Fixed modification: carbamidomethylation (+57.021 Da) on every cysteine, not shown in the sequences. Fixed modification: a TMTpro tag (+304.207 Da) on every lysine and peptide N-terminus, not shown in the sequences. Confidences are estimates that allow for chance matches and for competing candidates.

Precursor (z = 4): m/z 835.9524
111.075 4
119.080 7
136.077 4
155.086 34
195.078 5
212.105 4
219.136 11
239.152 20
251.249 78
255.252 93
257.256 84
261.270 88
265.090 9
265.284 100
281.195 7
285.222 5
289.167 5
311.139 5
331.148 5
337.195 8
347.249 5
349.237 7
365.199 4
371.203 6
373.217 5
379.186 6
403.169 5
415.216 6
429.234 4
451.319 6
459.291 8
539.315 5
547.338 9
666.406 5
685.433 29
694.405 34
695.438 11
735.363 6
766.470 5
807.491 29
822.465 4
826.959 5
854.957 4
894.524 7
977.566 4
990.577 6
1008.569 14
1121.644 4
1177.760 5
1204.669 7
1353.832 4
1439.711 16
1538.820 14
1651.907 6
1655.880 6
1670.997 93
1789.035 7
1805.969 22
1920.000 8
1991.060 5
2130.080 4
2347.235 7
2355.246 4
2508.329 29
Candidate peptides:
1) EIFISNITQANPGIVTCLENHPHK | very high, 99%
PTMs: only the fixed ones | Matched intensity: 21% | Residues whose order the peaks leave open: E1-I2, T8-Q9, T16-H21, P22-H23
Peak assignments: y1 (451.319), b2 (547.338), a3 (666.406), y3 (685.433), b3 (694.405), b4 (807.491), y12(2+) (854.957), b5 (894.524), b6-18 (990.577), b6 (1008.569), b7 (1121.644), b8-18 (1204.669), y9 (1439.711), y10 (1538.820), y11 (1651.907), y13 (1805.969), y14 (1920.000), y15 (1991.060)

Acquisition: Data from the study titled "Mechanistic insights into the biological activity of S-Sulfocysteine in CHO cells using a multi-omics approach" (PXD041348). Taxon: Cricetulus griseus. Recorded for this sample: run type: fraction series; strain: CHO-K1 GS; material: cells; extract: tryptic peptides, high pH reversed-phase fraction; fraction: fraction 4. Proteolytic enzyme: trypsin. The peptides were measured on timsTOF Pro.